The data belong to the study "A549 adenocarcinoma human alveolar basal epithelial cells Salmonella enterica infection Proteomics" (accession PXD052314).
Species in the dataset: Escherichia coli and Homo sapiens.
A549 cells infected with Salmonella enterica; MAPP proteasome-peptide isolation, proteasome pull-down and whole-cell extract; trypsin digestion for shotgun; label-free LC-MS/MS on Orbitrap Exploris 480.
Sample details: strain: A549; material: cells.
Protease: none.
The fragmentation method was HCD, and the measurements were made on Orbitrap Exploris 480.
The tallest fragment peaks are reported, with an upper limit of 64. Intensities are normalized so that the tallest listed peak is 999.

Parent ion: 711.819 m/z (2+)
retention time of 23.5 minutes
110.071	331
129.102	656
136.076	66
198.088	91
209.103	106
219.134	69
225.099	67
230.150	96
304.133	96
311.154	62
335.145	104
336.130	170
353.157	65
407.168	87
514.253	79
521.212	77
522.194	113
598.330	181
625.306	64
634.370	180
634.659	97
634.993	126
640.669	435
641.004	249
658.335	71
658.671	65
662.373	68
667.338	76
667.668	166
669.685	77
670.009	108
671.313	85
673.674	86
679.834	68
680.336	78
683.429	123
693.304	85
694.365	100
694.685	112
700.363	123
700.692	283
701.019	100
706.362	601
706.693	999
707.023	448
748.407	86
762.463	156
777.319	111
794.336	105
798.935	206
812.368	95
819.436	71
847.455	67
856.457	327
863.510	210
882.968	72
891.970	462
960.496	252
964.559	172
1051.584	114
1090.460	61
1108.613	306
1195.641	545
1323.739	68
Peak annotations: 219.134 = y_2 | 304.133 = b_3 | 812.368 = b_7 | 1090.460 = b_9 | 110.071 = imm. H | 136.076 = imm. Y
Putative peptide: M[Oxidation]GVNHEKYDNSL, probability 90%
Modifications: oxidation on M1
Elemental formula: C59H91N17O22S
Calculated monoisotopic mass: 1421.6245 Da
Explained intensity: 6%
Bonds covered: 4 of 11
Source protein: Glyceraldehyde-3-phosphate dehydrogenase (GAPDH, P04406)
Protein positions: 133-144
Taxon: Homo sapiens
Order not fixed by the main ion series: M1-V3, N4-K7, Y8-D9, S11-L12
Likely co-fragmented peptide: QSHADTATKSGSTTKNRFVV/3 at m/z 712.37, with 353.157 = b_3 | 634.370 = y_5 | 762.463 = y_6 | 863.510 = y_7 | 964.559 = y_8 | 1051.584 = y_9 | 1108.613 = y_10 | 1195.641 = y_11 | 1323.739 = y_12